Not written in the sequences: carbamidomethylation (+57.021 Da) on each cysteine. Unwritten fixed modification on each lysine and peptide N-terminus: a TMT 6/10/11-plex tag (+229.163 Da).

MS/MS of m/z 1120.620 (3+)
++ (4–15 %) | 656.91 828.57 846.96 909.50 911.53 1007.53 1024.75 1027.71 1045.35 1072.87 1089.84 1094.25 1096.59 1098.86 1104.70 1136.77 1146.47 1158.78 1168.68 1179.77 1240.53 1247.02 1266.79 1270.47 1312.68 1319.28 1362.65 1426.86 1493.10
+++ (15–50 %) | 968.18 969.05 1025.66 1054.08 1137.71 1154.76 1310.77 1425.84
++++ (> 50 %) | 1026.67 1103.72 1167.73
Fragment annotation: 828.57 is y5; 1026.67 is y7; 1154.76 is y8; 1310.77 is y10; 968.18 is y16++; 1024.75 is y17++; 1096.59 is b8; 1312.68 is b10; 656.91 is b10++; 1425.84 is b11; 846.96 is b14++; 1054.08 is b18++; 1103.72 is b19++; 1167.73 is b20++; 1266.79 is b22++; 1493.10 is b26++; 1136.77 is y8-H2O; 1137.71 is y8-NH3; 1007.53 is b7-H2O; 1158.78 is b20-H2O++; 911.53 is b15++ or y6-H2O; 1025.66 is b17++ or b7; 1027.71 is y7 iso1; 1426.86 is b11 iso1
Peptide: IHISDVMATDLPGLEDLGVQPTPLELK
P(correct): 0.99
Calculated monoisotopic mass: 3358.8464 Da
Share of listed intensity explained: 82%
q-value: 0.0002
Protein: NADH dehydrogenase [ubiquinone] 1 alpha subcomplex subunit 9, mitochondrial (Ndufa9, Q5BK63)
Residues: 322-348
Precursor neutral mass: 3358.838 Da

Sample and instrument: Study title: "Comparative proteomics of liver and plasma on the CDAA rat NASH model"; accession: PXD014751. Sample organism: Rattus norvegicus. Sample conditions: strain: Han Wistar (RjHan:WI); time: 12 weeks on diet; diet: CDAA and CSAA animals mixed in one TMT plex. For digestion, trypsin was used. Instrument: Orbitrap Fusion Lumos; fragmentation: CID. Fragment tolerance: 0.5 m/z.